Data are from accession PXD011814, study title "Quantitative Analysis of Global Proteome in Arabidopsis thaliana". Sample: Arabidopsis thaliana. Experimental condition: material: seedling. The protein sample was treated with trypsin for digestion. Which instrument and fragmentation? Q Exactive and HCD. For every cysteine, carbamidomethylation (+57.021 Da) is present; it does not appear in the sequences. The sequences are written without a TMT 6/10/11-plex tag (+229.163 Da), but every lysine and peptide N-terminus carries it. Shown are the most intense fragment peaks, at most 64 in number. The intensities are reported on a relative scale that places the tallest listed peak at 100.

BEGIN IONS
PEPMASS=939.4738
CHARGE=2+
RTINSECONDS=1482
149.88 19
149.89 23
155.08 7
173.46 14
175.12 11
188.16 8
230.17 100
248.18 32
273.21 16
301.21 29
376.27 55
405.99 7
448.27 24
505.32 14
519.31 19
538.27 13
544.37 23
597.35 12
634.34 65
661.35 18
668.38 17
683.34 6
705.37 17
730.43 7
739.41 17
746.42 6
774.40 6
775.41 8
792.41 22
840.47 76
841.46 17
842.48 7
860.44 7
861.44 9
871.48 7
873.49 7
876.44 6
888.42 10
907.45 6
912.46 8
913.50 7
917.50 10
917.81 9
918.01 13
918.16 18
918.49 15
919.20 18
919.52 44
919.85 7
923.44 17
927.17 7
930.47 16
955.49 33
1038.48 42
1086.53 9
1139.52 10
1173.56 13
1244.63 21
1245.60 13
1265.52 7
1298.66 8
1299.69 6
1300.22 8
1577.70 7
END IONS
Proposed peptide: AFADASMN(deam)TAYEK (99%)
PTMs: deamidation on N8 | Mass error: +2.5 ppm | Share of listed intensity explained: 55% | Cleavages seen: 12 of 12 | From protein: Cytosolic isocitrate dehydrogenase [NADP] (CICDH, Q9SRZ6) | Position in protein: 191-203 | Protein's organism: Arabidopsis thaliana
Ion assignments: y1 (376.27) | y2 (505.32) | y3 (668.38) | y4 (739.41) | y5 (840.47) | y6 (955.49) | y7 (1086.53) | y8 (1173.56) | b1 (301.21) | b2 (448.27) | b3 (519.31) | b4 (634.34) | b5 (705.37) | b6 (792.41) | b7 (923.44) | b8 (1038.48) | b9 (1139.52) | b6-H2O (774.40) | a1 (273.21) | precursor-H2O^2 (930.47) | cleaved tag (230.17)